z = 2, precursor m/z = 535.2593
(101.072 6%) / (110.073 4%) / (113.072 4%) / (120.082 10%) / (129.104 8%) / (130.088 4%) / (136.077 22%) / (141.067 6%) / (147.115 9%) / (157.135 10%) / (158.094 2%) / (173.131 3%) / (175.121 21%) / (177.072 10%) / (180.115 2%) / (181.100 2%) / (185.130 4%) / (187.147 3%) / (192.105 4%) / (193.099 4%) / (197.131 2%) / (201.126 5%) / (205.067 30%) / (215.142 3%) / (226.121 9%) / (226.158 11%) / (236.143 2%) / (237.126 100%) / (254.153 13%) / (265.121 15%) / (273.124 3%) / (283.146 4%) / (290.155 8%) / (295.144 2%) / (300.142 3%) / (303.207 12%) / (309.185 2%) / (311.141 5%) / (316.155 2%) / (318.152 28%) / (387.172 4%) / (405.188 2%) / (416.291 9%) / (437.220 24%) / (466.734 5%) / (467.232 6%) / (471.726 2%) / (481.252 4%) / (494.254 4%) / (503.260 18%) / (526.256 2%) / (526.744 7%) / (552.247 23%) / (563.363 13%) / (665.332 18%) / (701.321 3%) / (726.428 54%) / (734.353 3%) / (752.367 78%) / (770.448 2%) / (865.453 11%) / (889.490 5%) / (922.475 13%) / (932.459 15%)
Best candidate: M[Oxidation]GLSLDFDR 99%
Modifications: oxidation on M1
Calculated mass: 1068.4910 Da
Share of listed intensity explained: 48%
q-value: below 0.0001
Interpreted peaks: immonium F at 120.082, b2-CH4SO at 141.067, y1-NH3 at 158.094, internal LS-CO at 173.131, y1 at 175.121, a2 at 177.072, internal LS at 201.126, b2 at 205.067, b3-CH4SO at 254.153, y2-NH3 at 273.124, a3 at 290.155, b3-H2O at 300.142, internal SLD at 316.155, b3 at 318.152, b4-H2O at 387.172, b4 at 405.188, y3 at 437.220, precursor-CH4SO++ at 503.260, precursor-H2O++ at 526.256, precursor-NH3++ at 526.744, y4 at 552.247, y5 at 665.332, y6-H2O at 734.353, y6 at 752.367, y7 at 865.453, y8 at 922.475

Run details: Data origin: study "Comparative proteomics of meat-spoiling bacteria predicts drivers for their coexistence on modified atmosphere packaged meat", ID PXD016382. Proteins were digested with trypsin. Fragmentation by HCD; spectra measured on Q Exactive HF-X.